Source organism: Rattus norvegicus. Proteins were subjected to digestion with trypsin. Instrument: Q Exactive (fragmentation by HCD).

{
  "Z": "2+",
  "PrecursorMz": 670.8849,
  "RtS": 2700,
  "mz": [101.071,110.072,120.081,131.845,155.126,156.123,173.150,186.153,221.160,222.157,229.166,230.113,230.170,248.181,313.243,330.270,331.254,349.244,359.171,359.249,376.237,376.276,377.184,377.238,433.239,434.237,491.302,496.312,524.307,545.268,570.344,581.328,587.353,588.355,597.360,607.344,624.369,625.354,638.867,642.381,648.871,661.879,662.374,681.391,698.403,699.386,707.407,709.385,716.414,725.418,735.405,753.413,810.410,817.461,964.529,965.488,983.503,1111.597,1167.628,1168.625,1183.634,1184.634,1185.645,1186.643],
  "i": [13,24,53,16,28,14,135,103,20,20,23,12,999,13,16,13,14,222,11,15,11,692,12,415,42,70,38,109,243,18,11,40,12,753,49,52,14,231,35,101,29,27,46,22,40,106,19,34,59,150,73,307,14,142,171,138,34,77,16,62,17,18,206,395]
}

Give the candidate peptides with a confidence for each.
(+229.16)-FFTQPDK(+229.16)
Confidence in the match: 0.99

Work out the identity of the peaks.
376.276: y1
491.302: y2
588.355: y3
716.414: y4
817.461: y5
964.529: y6
377.238: b1
524.307: b2
625.354: b3
753.413: b4
965.488: b6
359.249: y1-NH3
570.344: y3-H2O
698.403: y4-H2O
699.386: y4-NH3
607.344: b3-H2O
735.405: b4-H2O
349.244: a1
496.312: a2
597.360: a3
725.418: a4
661.879: parent-H2O 2+
662.374: parent-NH3 2+
230.113: internal TQ
359.171: internal FTQ-H2O
377.184: internal FTQ
101.071: imm(Q)
120.081: imm(F)
230.170: tag ion

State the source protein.
Sister chromatid cohesion protein PDS5 homolog B (Pds5b, Q6TRW4), residues 1097 to 1103; the same sequence is also encoded elsewhere (other genes: 1).